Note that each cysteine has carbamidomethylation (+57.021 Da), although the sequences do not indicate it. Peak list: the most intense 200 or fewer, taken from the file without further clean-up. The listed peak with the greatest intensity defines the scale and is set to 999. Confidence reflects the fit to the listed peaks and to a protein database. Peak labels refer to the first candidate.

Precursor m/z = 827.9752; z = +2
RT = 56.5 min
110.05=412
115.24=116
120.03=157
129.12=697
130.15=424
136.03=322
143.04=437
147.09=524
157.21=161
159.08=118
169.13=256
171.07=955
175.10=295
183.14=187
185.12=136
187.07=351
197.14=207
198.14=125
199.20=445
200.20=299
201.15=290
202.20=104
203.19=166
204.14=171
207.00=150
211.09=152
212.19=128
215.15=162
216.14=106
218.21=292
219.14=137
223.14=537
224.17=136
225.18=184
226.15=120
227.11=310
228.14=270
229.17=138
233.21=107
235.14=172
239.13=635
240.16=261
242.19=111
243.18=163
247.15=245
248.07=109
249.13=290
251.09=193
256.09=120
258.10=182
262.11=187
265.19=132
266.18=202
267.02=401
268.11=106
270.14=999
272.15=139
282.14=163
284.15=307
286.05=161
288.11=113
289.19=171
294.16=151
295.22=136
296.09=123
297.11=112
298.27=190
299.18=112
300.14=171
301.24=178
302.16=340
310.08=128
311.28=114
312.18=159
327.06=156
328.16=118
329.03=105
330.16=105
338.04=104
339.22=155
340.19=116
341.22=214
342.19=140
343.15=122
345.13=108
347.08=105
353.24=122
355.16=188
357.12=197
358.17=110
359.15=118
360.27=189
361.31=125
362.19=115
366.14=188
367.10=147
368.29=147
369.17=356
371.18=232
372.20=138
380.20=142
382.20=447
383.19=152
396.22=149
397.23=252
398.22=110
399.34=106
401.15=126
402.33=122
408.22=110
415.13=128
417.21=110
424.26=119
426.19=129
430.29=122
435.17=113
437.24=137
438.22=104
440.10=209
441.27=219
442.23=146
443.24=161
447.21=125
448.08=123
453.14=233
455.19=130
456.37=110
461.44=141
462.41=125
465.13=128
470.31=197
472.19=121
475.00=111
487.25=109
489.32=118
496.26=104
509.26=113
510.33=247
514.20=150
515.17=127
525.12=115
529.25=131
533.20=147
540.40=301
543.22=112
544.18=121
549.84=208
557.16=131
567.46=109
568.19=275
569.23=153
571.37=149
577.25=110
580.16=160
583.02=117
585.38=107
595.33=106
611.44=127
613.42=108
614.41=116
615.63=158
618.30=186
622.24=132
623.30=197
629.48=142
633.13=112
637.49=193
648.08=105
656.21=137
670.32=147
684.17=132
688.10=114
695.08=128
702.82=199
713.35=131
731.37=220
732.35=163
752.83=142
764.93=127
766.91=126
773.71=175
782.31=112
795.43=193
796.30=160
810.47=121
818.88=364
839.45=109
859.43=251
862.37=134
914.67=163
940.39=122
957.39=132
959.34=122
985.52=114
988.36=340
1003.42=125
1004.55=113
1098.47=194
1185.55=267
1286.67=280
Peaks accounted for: 147.09 y1, 284.15 y2, 397.23 y3, 510.33 y4, 623.30 y5, 839.45 y7, 1185.55 y11, 1286.67 y12, 171.07 b2, 270.14 b3, 369.17 b4, 470.31 b5, 614.41 b7, 129.12 y1-H2O, 380.20 y3-NH3, 143.04 a2, 242.19 a3, 341.22 a4, 818.88 precursor-H2O²⁺, 110.05 imm. H
Peptide matches: {"AVVVTSGTTSEILLHK": "near certain, 99%"}
Elemental formula: C73H127N19O24
Monoisotopic mass: 1653.9301 Da
Precursor mass error: +3.4 ppm
Intensity explained: 19%
Bonds covered: 11 of 15
Residues whose order the peaks leave open: A1-V2, S6-G7, S10-E11

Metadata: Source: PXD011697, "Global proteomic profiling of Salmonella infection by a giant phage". The sample under study is from Salmonella phage SPN3US. Sample details: material: cells; medium: M9CA medium with glucose. Proteolysis: trypsin. Measurements were performed with Orbitrap Fusion Lumos as the instrument. Fragment m/z values are accurate only to about 0.5.